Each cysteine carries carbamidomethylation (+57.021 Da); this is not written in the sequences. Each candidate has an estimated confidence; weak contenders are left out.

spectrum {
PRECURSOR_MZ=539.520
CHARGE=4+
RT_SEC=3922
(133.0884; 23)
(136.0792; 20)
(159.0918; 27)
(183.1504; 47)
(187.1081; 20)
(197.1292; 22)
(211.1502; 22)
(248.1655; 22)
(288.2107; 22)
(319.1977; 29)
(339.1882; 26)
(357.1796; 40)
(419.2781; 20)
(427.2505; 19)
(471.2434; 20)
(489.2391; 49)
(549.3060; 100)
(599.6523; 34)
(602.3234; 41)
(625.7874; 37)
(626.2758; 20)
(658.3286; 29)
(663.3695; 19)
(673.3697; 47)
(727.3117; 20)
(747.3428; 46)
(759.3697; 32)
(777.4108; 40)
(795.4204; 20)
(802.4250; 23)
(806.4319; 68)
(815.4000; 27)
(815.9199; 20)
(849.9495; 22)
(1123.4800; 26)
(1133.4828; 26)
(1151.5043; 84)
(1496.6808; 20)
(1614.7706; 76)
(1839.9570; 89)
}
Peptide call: EINLAPDSSSVVVSGLMVATK plus a potassium ion in place of a proton (+37.956 Da), site not determined - 40%
Explained peaks: y5 549.3060; b11 1151.5043; y16 1614.7706; y8 806.4319; b3 357.1796; y15++ 759.3697; y3 319.1977; b11-H2O 1133.4828

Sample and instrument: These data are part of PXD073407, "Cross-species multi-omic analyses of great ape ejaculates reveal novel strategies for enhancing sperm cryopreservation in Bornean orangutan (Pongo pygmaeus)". The study covers Pan troglodytes and Pongo pygmaeus. The sample: material: seminal plasma. Digest: trypsin. Measured on Orbitrap Fusion.